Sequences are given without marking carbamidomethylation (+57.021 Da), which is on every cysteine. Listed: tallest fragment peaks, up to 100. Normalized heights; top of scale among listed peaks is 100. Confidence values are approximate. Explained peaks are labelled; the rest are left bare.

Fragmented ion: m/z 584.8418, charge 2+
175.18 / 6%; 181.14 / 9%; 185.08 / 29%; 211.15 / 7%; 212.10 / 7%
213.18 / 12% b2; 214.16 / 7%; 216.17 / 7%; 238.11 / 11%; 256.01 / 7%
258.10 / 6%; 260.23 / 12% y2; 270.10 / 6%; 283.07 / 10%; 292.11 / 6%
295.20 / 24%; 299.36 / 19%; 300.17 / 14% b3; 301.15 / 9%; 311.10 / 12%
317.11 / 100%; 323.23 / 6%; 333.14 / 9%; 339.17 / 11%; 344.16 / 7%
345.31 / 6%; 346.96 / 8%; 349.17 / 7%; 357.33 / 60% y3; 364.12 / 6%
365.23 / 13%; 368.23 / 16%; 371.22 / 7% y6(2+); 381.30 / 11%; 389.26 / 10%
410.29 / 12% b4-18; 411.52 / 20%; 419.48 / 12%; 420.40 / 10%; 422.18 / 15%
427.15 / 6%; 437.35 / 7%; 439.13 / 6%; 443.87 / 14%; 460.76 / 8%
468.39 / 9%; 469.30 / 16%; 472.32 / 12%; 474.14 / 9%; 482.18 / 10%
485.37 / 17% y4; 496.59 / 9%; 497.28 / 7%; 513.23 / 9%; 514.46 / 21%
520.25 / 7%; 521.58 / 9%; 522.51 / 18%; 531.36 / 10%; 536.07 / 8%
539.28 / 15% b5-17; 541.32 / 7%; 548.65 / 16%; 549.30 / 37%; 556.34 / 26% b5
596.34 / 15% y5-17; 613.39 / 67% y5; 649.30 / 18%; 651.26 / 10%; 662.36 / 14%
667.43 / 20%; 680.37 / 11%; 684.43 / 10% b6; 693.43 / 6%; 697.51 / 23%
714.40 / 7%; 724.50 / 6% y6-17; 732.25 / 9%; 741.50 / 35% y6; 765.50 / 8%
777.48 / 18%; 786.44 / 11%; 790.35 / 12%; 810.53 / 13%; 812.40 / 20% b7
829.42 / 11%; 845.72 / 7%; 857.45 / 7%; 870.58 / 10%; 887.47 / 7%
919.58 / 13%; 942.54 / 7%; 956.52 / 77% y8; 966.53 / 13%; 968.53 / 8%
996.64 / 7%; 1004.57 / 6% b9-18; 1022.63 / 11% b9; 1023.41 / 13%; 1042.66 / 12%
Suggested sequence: VLSQQQQPIK (99%)
Precursor mass error: +6.7 ppm | Intensity explained: 30% | Backbone bonds with an ion: 8 of 9 | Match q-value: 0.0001 | Precursor neutral mass: 1167.669 Da

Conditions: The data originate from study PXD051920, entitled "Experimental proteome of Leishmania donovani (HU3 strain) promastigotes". Sample from Leishmania donovani. Sample conditions: strain: HU3; material: promastigote cells; time: mid-logarithmic growth phase; medium: RPMI with 10% fetal bovine serum and hemin. Proteins were proteolysed with trypsin. These spectra were measured on LTQ Orbitrap Velos. Fragments were measured at unit resolution, so match them within 0.5 m/z.